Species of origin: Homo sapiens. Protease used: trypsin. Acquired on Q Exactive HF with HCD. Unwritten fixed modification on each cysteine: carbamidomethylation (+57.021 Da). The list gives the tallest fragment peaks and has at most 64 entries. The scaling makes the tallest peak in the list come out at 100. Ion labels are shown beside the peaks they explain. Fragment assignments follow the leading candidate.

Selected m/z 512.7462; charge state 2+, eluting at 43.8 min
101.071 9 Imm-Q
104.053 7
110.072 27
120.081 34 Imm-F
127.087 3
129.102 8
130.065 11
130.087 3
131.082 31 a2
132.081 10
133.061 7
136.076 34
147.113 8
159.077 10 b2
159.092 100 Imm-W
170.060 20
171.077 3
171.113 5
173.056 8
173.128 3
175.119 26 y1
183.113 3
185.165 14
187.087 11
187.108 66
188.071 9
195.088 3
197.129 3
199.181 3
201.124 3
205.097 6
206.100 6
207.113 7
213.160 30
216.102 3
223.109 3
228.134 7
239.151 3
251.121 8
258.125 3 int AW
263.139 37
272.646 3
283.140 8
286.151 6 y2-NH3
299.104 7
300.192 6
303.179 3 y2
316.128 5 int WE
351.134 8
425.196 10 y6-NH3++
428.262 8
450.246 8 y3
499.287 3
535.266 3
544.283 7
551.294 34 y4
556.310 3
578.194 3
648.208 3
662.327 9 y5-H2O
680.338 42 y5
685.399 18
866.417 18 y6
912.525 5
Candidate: SAWETFQR
Match probability: 99%
Not ruled out: n/a
Mods: none
Theoretical neutral mass: 1023.4774 Da
Mass error: +0.4 ppm
Backbone bonds with an ion: 6 of 7
Organism: Homo sapiens
Neutral mass: 1023.478 Da